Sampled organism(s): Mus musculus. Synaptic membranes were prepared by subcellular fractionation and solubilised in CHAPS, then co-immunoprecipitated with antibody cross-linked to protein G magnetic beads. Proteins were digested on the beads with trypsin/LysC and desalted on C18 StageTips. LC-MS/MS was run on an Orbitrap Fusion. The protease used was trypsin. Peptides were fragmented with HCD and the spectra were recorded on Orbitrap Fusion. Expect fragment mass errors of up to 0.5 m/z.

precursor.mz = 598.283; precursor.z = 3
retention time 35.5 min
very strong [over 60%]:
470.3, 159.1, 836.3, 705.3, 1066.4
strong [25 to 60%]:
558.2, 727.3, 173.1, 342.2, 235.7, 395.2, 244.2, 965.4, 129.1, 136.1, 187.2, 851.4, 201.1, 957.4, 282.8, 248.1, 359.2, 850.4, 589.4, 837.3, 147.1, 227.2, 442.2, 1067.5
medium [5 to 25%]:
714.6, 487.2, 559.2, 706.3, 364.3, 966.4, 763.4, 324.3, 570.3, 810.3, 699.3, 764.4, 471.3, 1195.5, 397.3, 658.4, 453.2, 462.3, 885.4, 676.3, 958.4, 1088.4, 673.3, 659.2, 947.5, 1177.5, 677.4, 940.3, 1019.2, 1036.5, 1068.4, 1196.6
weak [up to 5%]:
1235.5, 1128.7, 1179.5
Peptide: RANQQETEMFYFTK (prob. 0.99)
Molecular formula: C79H117N21O25S
Share of listed intensity explained: 62%
Bond coverage: 11 of 13
Species: Mus musculus
Measured neutral mass: 1791.827 Da
Order taken from the database: R1-N3
Labelled peaks:
129.1,a(1) or y(1)-H2O
136.1,immonium Y
147.1,y(1)
235.7,b(4)++
248.1,y(2)
342.2,b(3)
364.3,b(6)++
395.2,y(3)
442.2,a(4)
453.2,b(4)-NH3
470.3,b(4)
471.3,b(4) isotope
558.2,y(4)
559.2,y(4) isotope
570.3,a(5)
589.4,y(9)-H2O++
699.3,a(6)
705.3,y(5)
706.3,y(5) isotope
727.3,b(6)
836.3,y(6)
837.3,y(6) isotope
940.3,b(8)-NH3
957.4,b(8)
958.4,b(8) isotope
965.4,y(7)
966.4,y(7) isotope
1066.4,y(8)
1067.5,y(8) isotope
1088.4,b(9)
1177.5,y(9)-H2O
1195.5,y(9)
1196.6,y(9) isotope
1235.5,b(10)